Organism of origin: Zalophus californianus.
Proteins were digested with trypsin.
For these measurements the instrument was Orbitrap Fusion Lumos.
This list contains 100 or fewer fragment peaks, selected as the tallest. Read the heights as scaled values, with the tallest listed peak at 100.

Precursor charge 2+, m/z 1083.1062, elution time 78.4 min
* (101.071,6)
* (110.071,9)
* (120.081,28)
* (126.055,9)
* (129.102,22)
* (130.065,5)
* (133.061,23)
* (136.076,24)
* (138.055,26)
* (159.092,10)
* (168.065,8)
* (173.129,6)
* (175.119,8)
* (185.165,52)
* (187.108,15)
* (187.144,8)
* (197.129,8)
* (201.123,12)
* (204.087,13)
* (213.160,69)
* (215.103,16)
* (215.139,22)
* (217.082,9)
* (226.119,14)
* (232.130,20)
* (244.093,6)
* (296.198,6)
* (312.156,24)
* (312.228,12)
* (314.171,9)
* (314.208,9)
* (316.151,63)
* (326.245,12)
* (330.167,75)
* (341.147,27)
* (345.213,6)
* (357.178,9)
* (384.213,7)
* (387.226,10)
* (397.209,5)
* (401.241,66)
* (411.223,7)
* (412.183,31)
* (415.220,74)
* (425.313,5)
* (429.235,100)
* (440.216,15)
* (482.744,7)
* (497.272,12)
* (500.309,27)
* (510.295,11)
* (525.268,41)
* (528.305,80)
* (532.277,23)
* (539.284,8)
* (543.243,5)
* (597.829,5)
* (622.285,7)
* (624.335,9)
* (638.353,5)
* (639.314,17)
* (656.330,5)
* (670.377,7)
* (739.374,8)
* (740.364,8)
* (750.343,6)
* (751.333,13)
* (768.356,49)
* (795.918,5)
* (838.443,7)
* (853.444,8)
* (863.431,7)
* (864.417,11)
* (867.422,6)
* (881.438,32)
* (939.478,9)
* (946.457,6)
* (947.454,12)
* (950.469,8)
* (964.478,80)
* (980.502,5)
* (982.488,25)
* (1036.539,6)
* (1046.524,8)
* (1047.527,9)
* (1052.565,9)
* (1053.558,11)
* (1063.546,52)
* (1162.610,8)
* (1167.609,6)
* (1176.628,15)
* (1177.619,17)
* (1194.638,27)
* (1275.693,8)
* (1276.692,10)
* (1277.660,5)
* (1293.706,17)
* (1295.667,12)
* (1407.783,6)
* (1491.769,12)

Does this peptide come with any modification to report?
No, none.

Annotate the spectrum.
133.06: y1; 232.13: y2; 345.21: y3; 215.14: b2; 330.17: b3; 429.24: b4; 528.31: b5; 939.48: b9; 1052.57: b10; 215.10: y2-NH3; 197.13: b2-H2O; 312.16: b3-H2O; 411.22: b4-H2O; 510.30: b5-H2O; 1491.77: b14-H2O; 187.14: a2; 401.24: a4; 500.31: a5; 296.20: int(VVP); 312.23: int(VLV); 314.17: int(DVV); 314.21: int(LTV); 316.15: int(TDV); 326.25: int(LVL); 341.15: int(PQD); 357.18: int(INE); 412.18: int(PQDA); 415.22: int(TDVV); 425.31: int(VLVL); 440.22: int(VPQD); 525.27: int(PQDAI); 639.31: int(PQDAIN); 101.07: imm Q

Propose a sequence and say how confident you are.
ITDVVPQDAINELTVLVLVN - 0.99

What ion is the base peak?
Peak m/z 429.235 -> b4: the first 4 residues (ITDV), charge 1+.

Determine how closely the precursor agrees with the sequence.
Calc. m/z 1083.1068, error -0.6 ppm.

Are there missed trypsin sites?
Count: 0.